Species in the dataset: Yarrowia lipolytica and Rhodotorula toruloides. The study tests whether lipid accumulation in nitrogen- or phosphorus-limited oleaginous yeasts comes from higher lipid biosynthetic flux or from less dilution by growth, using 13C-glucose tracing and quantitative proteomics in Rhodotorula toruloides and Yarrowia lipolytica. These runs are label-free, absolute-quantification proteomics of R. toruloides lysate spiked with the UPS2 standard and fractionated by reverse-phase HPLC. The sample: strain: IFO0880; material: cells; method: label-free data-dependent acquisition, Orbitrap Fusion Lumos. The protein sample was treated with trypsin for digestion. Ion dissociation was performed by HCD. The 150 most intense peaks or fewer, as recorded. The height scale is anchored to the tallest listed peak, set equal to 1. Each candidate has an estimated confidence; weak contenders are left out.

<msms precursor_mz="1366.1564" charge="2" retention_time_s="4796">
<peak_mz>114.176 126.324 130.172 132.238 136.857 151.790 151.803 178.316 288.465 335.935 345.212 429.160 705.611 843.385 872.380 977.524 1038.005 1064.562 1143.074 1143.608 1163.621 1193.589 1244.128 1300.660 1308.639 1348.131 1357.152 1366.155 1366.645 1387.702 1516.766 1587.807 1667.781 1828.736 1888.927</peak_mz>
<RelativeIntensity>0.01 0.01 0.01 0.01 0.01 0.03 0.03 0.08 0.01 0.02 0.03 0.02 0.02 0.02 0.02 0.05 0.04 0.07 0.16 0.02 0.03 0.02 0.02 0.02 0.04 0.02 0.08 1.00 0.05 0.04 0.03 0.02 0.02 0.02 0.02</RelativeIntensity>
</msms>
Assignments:
ion	m/z
y3	345.21
y9	977.52
y10	1064.56
y11	1163.62
y13	1387.70
y14	1516.77
y15	1587.81
y18	1888.93
y19 2+	1038.01
y21 2+	1143.07
y22 2+	1193.59
y23 2+	1244.13
y24 2+	1308.64
b7	843.39
b15	1667.78
b4-H2O	429.16
prec-H2O 2+	1357.15
prec 2+	1366.16
Peptide matches:
- DETTPLWTAEAESHVSPLFTSSPTK (99%)
Modified residues: none
Theoretical neutral mass: 2730.3025 Da
Share of listed intensity explained: 82%
Bonds covered: 13 of 24
Neutral mass: 2730.298 Da